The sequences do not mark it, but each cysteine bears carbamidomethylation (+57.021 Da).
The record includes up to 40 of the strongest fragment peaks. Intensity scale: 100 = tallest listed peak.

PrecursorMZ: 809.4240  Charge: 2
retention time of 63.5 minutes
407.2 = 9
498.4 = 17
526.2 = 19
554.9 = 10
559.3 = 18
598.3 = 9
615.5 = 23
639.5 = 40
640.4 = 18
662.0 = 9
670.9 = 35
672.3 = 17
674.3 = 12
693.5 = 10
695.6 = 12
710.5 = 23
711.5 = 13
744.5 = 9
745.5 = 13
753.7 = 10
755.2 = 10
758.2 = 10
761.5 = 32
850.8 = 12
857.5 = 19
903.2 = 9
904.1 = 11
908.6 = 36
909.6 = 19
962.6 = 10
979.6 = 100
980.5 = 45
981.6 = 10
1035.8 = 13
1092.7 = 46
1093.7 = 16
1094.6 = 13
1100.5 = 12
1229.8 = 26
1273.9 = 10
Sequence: IFQHLAFSDVDVAR [99%]
Modifications: none
Calculated mass: 1616.8311 Da
Error: +1.5 ppm
Matched intensity: 67%
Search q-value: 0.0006
Source protein: Plasma kallikrein (KLKB1, P03952)
Protein positions: 205-218
Protein's organism: Homo sapiens
Precursor neutral mass: 1616.833 Da
Peptide ends: one end was not made by the enzyme
Peak identities:
407.2 = 9 (?)
498.4 = 17 (a4)
526.2 = 19 (b4)
554.9 = 10 (?)
559.3 = 18 (y5)
598.3 = 9 (?)
615.5 = 23 (y11^2+)
639.5 = 40 (b5)
640.4 = 18 (b5 isotope)
662.0 = 9 (?)
670.9 = 35 (?)
672.3 = 17 (?)
674.3 = 12 (?)
693.5 = 10 (b6-NH3)
695.6 = 12 (?)
710.5 = 23 (b6)
711.5 = 13 (b6 isotope)
744.5 = 9 (?)
745.5 = 13 (?)
753.7 = 10 (?)
755.2 = 10 (?)
758.2 = 10 (?)
761.5 = 32 (y7)
850.8 = 12 (?)
857.5 = 19 (b7)
903.2 = 9 (?)
904.1 = 11 (?)
908.6 = 36 (y8)
909.6 = 19 (y8 isotope)
962.6 = 10 (y9-NH3)
979.6 = 100 (y9)
980.5 = 45 (y9 isotope)
981.6 = 10 (?)
1035.8 = 13 (?)
1092.7 = 46 (y10)
1093.7 = 16 (y10 isotope)
1094.6 = 13 (?)
1100.5 = 12 (?)
1229.8 = 26 (y11)
1273.9 = 10 (?)

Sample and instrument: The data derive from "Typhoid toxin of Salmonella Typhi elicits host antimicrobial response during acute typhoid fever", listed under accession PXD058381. organism=Homo sapiens. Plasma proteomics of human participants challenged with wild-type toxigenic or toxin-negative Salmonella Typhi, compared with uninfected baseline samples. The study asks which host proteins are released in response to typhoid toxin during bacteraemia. Recorded for this sample: material: blood plasma, immunodepleted of 14 abundant proteins. Cleaved with trypsin. Mass spectrometer LTQ Orbitrap Elite, fragmentation CID. Fragment masses are of low resolution, good to about 0.5 m/z.